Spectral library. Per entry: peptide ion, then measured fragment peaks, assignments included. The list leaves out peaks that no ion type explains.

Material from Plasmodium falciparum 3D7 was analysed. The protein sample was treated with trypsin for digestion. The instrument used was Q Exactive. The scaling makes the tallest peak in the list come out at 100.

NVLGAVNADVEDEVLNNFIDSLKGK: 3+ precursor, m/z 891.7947
1248.690 | 14% (y11) / 1231.662 | 3% (y11-17) /
1230.631 | 4% (y23^2) / 1136.592 | 4% (y21-18^2) /
1135.608 | 5% (y10) / 1060.523 | 15% (y19^2) /
1021.566 | 4% (y9) / 967.996 | 5% (y17^2) /
760.452 | 5% (y7) / 647.373 | 8% (y6) /
532.347 | 12% (y5) / 455.262 | 4% (b5) /
445.319 | 2% (y4) / 438.236 | 8% (b5-17) /
400.183 | 3% (internal VNAD) / 384.224 | 5% (b4) /
332.231 | 5% (y3) / 327.203 | 23% (b3) /
314.219 | 2% (y3-18) / 310.178 | 2% (b3-17) /
309.190 | 2% (b3-18) / 301.114 | 3% (internal NAD) /
242.150 | 7% (internal LGA) / 228.134 | 2% (internal LN) /
215.103 | 1% (internal DV) / 214.118 | 54% (b2) /
204.135 | 4% (y2) / 186.124 | 100% (a2) /
186.088 | 4% (internal NA) / 171.113 | 6% (internal LG) /
143.118 | 1% (internal LG-28) / 129.102 | 8% (y1-18) /
120.080 | 4% (imm. F)
Est. probability: 99%